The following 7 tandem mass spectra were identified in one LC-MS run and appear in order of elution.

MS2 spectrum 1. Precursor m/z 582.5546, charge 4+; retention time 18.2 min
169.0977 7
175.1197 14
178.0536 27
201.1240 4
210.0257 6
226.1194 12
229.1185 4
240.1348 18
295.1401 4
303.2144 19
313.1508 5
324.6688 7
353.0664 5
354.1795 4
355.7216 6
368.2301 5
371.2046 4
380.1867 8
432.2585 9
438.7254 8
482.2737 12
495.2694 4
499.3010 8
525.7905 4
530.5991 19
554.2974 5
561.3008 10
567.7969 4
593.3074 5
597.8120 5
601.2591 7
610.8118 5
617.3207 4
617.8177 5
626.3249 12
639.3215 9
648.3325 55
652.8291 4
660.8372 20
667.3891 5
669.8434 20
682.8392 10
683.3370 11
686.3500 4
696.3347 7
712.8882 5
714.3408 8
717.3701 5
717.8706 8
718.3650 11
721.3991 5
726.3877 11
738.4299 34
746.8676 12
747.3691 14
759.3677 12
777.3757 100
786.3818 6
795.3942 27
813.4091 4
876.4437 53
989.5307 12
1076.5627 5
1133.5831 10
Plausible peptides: {"KQNKPAAPGASGSGSLVESEEKR": "99%"}
Elemental formula: C96H163N31O36
Precursor error: +0.7 ppm
Measured neutral mass: 2326.189 Da
Assignments: 777.3757 = y6 | 648.3325 = y5 | 876.4437 = y7 | 738.4299 = b7 | 795.3942 = y16(2+) | 669.8434 = b15(2+) | 660.8372 = b15-18(2+) | 530.5991 = y16(3+) | 303.2144 = y2 | 240.1348 = b2-17 | 175.1197 = y1 | 747.3691 = y15(2+) 13C | 989.5307 = y8 | 759.3677 = y6-18 | 746.8676 = y15(2+) | 626.3249 = b14(2+) | 482.2737 = b10(2+) | 226.1194 = internal APG | 726.3877 = b16(2+) | 683.3370 = y13(2+) 13C | 1133.5831 = y10 | 561.3008 = y4 | 682.8392 = y13(2+) | 639.3215 = y12(2+) | 432.2585 = y3 | 438.7254 = y7(2+) | 380.1867 = y6-18(2+) | 499.3010 = b4 | 717.8706 = b16-17(2+) | 324.6688 = y5(2+) | 169.0977 = internal PA | 786.3818 = y16-18(2+) | 610.8118 = y11(2+) | 617.8177 = b14-17(2+) | 368.2301 = internal KPAA | 667.3891 = b6 | 721.3991 = b7-17 | 554.2974 = b12(2+) | 1076.5627 = y9 | 313.1508 = internal PGAS | 597.8120 = b13(2+) | 525.7905 = b11(2+) | 371.2046 = b3 | 617.3207 = b14-18(2+) | 495.2694 = y8(2+) | 354.1795 = b3-17 | 229.1185 = internal VE | 201.1240 = internal SL

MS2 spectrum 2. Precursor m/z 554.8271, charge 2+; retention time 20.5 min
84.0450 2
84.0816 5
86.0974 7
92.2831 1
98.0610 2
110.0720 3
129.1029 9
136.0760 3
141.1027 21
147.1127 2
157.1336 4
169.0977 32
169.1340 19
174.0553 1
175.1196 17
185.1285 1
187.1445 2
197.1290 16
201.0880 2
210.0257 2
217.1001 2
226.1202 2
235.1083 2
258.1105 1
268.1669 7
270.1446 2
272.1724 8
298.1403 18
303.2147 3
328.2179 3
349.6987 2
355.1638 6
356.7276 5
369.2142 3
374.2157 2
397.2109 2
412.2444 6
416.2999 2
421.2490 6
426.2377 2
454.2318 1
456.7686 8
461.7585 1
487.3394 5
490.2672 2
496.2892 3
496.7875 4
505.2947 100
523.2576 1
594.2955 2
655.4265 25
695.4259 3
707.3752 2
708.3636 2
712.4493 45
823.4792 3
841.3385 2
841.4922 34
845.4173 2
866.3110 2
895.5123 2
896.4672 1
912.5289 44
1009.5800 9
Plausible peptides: {"VPAEGPAALKR": "99%"}
Elemental formula: C49H85N15O14
Precursor error: -0.4 ppm
Measured neutral mass: 1107.640 Da
Assignments: 505.2947 = y10(2+) | 712.4493 = y7 | 912.5289 = y9 | 841.4922 = y8 | 169.0977 = internal PA | 655.4265 = y6 | 141.1027 = internal PA-28 | 169.1340 = a2 | 298.1403 = internal PAE | 175.1196 = y1 | 197.1290 = b2 | 1009.5800 = y10 | 456.7686 = y9(2+) | 86.0974 = imm. L/I | 268.1669 = b3 | 355.1638 = internal PAEG | 421.2490 = y8(2+) | 412.2444 = y8-18(2+) | 84.0816 = imm. K-17 | 356.7276 = y7(2+) | 487.3394 = y4 | 157.1336 = internal AL-28 | 496.7875 = y10-18(2+) 13C | 496.2892 = y10-18(2+) | 823.4792 = y8-18 | 369.2142 = a4 | 303.2147 = y2 | 328.2179 = y6(2+) | 695.4259 = y7-17 | 201.0880 = internal AE | 397.2109 = b4 | 84.0450 = imm. E-18 | 426.2377 = a5 | 416.2999 = y3 | 226.1202 = internal GPA | 185.1285 = internal AL | 454.2318 = b5 | 258.1105 = internal AEG

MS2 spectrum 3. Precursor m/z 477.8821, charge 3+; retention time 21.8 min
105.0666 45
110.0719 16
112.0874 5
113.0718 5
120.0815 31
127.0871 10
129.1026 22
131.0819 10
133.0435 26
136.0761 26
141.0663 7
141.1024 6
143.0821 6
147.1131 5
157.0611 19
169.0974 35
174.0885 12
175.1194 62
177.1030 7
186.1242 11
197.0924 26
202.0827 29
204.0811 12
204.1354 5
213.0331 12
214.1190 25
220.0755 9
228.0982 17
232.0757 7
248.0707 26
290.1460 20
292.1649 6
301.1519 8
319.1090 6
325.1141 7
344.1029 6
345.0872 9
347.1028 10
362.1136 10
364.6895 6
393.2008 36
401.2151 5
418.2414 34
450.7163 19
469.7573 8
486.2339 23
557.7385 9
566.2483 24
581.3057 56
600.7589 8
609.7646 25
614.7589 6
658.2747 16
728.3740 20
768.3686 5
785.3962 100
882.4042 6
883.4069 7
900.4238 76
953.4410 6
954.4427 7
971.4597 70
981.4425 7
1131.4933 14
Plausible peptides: {"VNSC(+57.02)ADGFYKDR": "99%"}
Elemental formula: C60H90N18O21S
Precursor error: -0.3 ppm
Measured neutral mass: 1430.624 Da
Assignments: 785.3962 = y6 | 900.4238 = y7 | 971.4597 = y8 | 175.1194 = y1 | 581.3057 = y4 | 393.2008 = y6(2+) | 418.2414 = y3 | 120.0815 = imm. F | 202.0827 = internal NS | 136.0761 = imm. Y | 197.0924 = b2-17 | 133.0435 = imm. C(cam) | 248.0707 = internal SC(+57.02) | 214.1190 = b2 | 609.7646 = y10(2+) | 566.2483 = y9(2+) | 486.2339 = y8(2+) | 290.1460 = y2 | 728.3740 = y5 | 450.7163 = y7(2+) | 658.2747 = y11-17(2+) | 1131.4933 = y9 | 174.0885 = internal NS-28 | 204.0811 = internal C(+57.02)A-28 | 186.1242 = a2 | 347.1028 = internal C(+57.02)AD | 362.1136 = internal NSC(+57.02) | 557.7385 = y9-17(2+) | 220.0755 = internal SC(+57.02)-28 | 600.7589 = y10-18(2+) | 301.1519 = b3 | 232.0757 = internal C(+57.02)A | 954.4427 = y8-18 13C | 883.4069 = y7-18 13C | 882.4042 = y7-18 | 953.4410 = y8-18 | 292.1649 = internal YK | 319.1090 = internal SC(+57.02)A | 344.1029 = internal NSC(+57.02)-18 | 364.6895 = y5(2+) | 768.3686 = y6-17 | 401.2151 = y3-17 | 112.0874 = imm. R-17

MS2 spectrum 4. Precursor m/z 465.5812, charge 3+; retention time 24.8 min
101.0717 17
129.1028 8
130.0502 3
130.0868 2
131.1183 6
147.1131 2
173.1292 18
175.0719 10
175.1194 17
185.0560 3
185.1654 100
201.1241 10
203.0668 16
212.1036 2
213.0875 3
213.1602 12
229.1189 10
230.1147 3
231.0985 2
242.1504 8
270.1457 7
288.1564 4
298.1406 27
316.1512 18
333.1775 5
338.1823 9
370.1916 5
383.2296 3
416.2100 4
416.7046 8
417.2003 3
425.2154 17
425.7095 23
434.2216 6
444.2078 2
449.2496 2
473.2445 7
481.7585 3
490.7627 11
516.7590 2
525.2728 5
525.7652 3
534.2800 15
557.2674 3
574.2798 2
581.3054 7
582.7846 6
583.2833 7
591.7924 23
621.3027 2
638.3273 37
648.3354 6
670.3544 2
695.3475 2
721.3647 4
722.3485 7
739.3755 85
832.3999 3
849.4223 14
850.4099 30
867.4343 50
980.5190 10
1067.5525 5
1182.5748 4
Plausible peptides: {"VIDSLQTGDKYR": "99%"}
Elemental formula: C60H99N17O21
Precursor error: +1.2 ppm
Measured neutral mass: 1393.722 Da
Assignments: 185.1654 = a2 | 739.3755 = y6 | 867.4343 = y7 | 638.3273 = y5 | 850.4099 = y7-17 | 298.1406 = internal IDS-18 | 425.7095 = y7-17(2+) | 591.7924 = y10(2+) | 316.1512 = internal IDS | 173.1292 = internal SL-28 | 425.2154 = y7-18(2+) | 101.0717 = imm. Q | 175.1194 = y1 | 203.0668 = internal DS | 534.2800 = y9(2+) | 849.4223 = y7-18 | 213.1602 = b2 | 490.7627 = y8(2+) | 201.1241 = internal SL | 229.1189 = internal ID | 175.0719 = internal DS-28 | 980.5190 = y8 | 338.1823 = y2 | 242.1504 = internal LQ | 581.3054 = y4 | 722.3485 = y6-17 | 583.2833 = y10-17(2+) | 434.2216 = y7(2+) | 582.7846 = y10-18(2+) | 648.3354 = y11(2+) | 1067.5525 = y9 | 370.1916 = y6(2+) | 525.2728 = y9-18(2+) | 1182.5748 = y10 | 721.3647 = y6-18 | 230.1147 = internal QT | 481.7585 = y8-18(2+) | 185.0560 = internal DS-18 | 525.7652 = y9-17(2+) | 212.1036 = internal QT-18 | 444.2078 = internal DSLQ | 449.2496 = y3-17 | 621.3027 = y5-17

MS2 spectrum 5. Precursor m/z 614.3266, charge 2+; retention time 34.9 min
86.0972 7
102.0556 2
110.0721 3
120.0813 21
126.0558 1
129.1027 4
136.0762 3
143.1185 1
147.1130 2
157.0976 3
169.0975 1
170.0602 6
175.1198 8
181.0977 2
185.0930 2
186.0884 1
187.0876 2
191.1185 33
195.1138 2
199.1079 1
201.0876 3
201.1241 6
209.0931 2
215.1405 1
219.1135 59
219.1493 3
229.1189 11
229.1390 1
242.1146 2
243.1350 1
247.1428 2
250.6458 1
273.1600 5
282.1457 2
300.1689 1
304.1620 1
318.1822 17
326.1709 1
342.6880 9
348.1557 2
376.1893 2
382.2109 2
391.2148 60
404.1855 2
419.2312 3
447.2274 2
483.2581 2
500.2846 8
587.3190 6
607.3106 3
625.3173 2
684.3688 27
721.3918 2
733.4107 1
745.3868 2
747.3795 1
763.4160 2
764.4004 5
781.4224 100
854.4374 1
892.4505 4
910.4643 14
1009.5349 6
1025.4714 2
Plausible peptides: {"AFVEPPSPVER": "90%"}
Elemental formula: C56H86N14O17
Precursor error: +7.4 ppm
Measured neutral mass: 1226.639 Da
Assignments: 781.4224 = y7 | 391.2148 = y7(2+) | 219.1135 = b2 | 191.1185 = a2 | 684.3688 = y6 | 120.0813 = imm. F | 318.1822 = b3 | 910.4643 = y8 | 229.1189 = internal VE | 342.6880 = y6(2+) | 500.2846 = y4 | 175.1198 = y1 | 1009.5349 = y9 | 587.3190 = y5 | 201.1241 = internal VE-28 | 764.4004 = y7-17 | 892.4505 = y8-18 | 607.3106 = internal PPSPVE | 219.1493 = internal FV-28 | 157.0976 = internal PS-28 | 419.2312 = a4 | 185.0930 = internal PS | 376.1893 = internal FVE | 483.2581 = y4-17 | 447.2274 = b4 | 282.1457 = internal PPS | 382.2109 = y7-18(2+) | 763.4160 = y7-18 | 102.0556 = imm. E | 247.1428 = internal FV | 195.1138 = internal PP | 304.1620 = y2 | 326.1709 = internal VEP | 300.1689 = b3-18

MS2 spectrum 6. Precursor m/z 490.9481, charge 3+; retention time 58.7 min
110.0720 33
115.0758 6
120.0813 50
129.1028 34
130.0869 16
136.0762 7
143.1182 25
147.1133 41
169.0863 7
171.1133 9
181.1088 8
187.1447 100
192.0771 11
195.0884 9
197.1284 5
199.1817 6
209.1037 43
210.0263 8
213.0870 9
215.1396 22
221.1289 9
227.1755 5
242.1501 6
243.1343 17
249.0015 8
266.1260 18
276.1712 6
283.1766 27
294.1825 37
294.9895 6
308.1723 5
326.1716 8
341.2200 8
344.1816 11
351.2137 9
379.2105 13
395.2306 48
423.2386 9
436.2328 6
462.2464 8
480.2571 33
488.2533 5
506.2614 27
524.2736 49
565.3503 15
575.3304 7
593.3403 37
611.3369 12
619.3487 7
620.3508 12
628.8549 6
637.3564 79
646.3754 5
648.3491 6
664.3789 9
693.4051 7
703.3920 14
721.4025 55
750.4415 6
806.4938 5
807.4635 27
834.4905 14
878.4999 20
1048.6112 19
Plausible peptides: {"TIAHGLAGLLETFK": "99%"}
Elemental formula: C68H111N17O19
Precursor error: -1.2 ppm
Measured neutral mass: 1469.822 Da
Assignments: 187.1447 = a2 | 637.3564 = y5 | 721.4025 = b8 | 120.0813 = imm. F | 524.2736 = y4 | 395.2306 = y3 | 209.1037 = internal AH | 147.1133 = y1 | 294.1825 = y2 | 593.3403 = b6 | 129.1028 = y1-18 | 110.0720 = imm. H | 480.2571 = b5 | 506.2614 = y4-18 | 807.4635 = y7 | 143.1182 = internal GL-28 | 215.1396 = b2 | 878.4999 = y8 | 1048.6112 = y10 | 266.1260 = internal AHG | 243.1343 = internal LE | 130.0869 = y1-17 | 565.3503 = a6 | 703.3920 = b8-18 | 834.4905 = b9 | 379.2105 = internal IAHG | 344.1816 = internal LET | 664.3789 = b7 | 423.2386 = b4 | 195.0884 = internal HG | 171.1133 = internal GL | 462.2464 = b5-18 | 326.1716 = internal LET-18 | 181.1088 = internal AH-28 | 575.3304 = b6-18 | 693.4051 = a8 | 619.3487 = y5-18 | 628.8549 = y12(2+) | 750.4415 = y6 | 276.1712 = y2-18 | 242.1501 = internal GLA | 199.1817 = internal LL-28 | 197.1284 = b2-18 | 227.1755 = internal LL | 806.4938 = a9 | 646.3754 = b7-18 | 308.1723 = internal HGL

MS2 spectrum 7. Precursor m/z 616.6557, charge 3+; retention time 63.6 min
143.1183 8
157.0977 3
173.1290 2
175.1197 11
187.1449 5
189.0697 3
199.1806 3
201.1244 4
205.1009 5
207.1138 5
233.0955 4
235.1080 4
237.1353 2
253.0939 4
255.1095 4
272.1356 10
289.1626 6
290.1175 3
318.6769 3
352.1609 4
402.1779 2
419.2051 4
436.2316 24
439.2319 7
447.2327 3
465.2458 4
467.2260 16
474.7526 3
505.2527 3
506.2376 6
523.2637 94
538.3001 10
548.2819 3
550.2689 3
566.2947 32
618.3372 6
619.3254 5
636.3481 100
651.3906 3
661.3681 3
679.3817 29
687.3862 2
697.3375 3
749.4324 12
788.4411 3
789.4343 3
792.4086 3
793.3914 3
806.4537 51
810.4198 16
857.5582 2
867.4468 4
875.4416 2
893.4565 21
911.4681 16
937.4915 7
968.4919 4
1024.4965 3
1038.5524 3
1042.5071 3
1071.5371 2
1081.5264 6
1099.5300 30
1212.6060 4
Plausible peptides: {"TLDHVLMTMGILSFNR": "99%"}
Elemental formula: C81H134N22O23S2
Precursor error: +1.0 ppm
Measured neutral mass: 1846.945 Da
Assignments: 636.3481 = y5 | 523.2637 = y4 | 806.4537 = y7 | 566.2947 = b5 | 1099.5300 = b10 | 679.3817 = b6 | 436.2316 = y3 | 893.4565 = b8-18 | 911.4681 = b8 | 810.4198 = b7 | 467.2260 = b4 | 749.4324 = y6 | 175.1197 = y1 | 272.1356 = y2-17 | 538.3001 = a5 | 937.4915 = y8 | 439.2319 = a4 | 506.2376 = y4-17 | 618.3372 = y5-18 | 1081.5264 = b10-18 | 289.1626 = y2 | 187.1449 = a2 | 619.3254 = y5-17 | 205.1009 = internal MT-28 | 207.1138 = internal SF-28 | 352.1609 = internal DHV | 201.1244 = internal LS | 419.2051 = y3-17 | 235.1080 = internal SF | 233.0955 = internal MT | 465.2458 = internal LDHV | 253.0939 = internal DH | 1212.6060 = b11 | 789.4343 = y7-17 | 1024.4965 = b9-18 | 548.2819 = b5-18 | 505.2527 = y4-18 | 1042.5071 = b9 | 792.4086 = b7-18 | 1038.5524 = y9 | 661.3681 = b6-18 | 290.1175 = internal TMG | 788.4411 = y7-18 | 447.2327 = b8-18(2+) | 318.6769 = y5(2+) | 189.0697 = internal MG | 550.2689 = b10(2+) | 237.1353 = internal HV | 173.1290 = internal LS-28 | 1071.5371 = a10

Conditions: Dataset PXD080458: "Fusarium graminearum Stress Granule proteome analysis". The sample is from Fusarium graminearum. Sample details: extract: stress granule-enriched fraction. Proteolysis: trypsin. MS used: Q Exactive.